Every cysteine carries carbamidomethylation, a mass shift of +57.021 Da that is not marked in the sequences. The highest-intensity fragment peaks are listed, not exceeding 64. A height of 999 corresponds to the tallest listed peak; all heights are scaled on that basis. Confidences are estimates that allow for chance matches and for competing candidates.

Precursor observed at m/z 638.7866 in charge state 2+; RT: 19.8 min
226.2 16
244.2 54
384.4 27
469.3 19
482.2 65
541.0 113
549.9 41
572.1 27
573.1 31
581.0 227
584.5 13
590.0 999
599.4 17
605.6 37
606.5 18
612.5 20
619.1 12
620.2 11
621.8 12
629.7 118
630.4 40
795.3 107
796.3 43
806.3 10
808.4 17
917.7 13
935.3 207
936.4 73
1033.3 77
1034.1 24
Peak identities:
y4-H3PO4: 384.4
b5: 469.3
y4: 482.2
prec-H3PO4^2: 590.0
prec-H2O^2: 629.7
b9: 795.3
b9+i: 796.3
y11-H3PO4 or b11-H3PO4: 935.3
Proposed peptide: SRGPAGGPDGT[Phospho]PK
Match probability: 90%
Other contenders: none
Modified residues: phosphorylation on T11; Elemental formula: C49H82N17O21P; Theoretical neutral mass: 1275.5609 Da; Explained intensity: 64%; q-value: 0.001; Order taken from the database: S1-A5, G6-D9, G10-K13

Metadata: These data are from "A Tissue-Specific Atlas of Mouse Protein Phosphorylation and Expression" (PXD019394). Material from Mus musculus was analysed. Sample conditions: run type: fraction series; material: testis; extract: phosphopeptides, SCX-IMAC enrichment; fraction: 12. The digestion used trypsin. Instrument used: LTQ Orbitrap. Fragmentation used: CID. Expect fragment mass errors of up to 0.5 m/z.